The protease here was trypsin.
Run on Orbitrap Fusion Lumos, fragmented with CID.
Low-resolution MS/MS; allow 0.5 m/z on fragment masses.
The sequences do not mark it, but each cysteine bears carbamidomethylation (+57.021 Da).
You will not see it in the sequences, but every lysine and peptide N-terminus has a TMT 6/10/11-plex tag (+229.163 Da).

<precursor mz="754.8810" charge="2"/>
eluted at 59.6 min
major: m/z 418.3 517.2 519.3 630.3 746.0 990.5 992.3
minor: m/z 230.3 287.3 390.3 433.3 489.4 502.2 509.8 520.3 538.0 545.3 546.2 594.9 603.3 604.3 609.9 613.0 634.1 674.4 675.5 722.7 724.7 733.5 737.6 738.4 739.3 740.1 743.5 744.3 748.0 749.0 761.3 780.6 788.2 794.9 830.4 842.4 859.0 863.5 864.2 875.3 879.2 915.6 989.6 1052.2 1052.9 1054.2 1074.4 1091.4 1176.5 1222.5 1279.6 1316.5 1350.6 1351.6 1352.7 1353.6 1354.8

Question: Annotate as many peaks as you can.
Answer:
519.3	y4
879.2	y7 +MND
992.3	y8 +L
1091.4	y9 +V
1222.5	y10 +M
287.3	b1 +G
418.3	b2 +M
517.2	b3 +V
630.3	b4 +L
761.3	b5 +M
875.3	b6 +N
990.5	b7 +D
1176.5	b8 +W
502.2	y4-NH3
1074.4	y9-NH3
743.5	b5-H2O
1316.5	b10-H2O
390.3	a2
489.4	a3
733.5	a5
746.0	precursor-H2O^2+
520.3	y4 isotope

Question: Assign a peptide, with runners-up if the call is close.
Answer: GMVLMNDWSAR 99%

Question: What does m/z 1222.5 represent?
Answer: m/z 1222.5: y10, the last 10 residues (MVLMNDWSAR), charge 1+.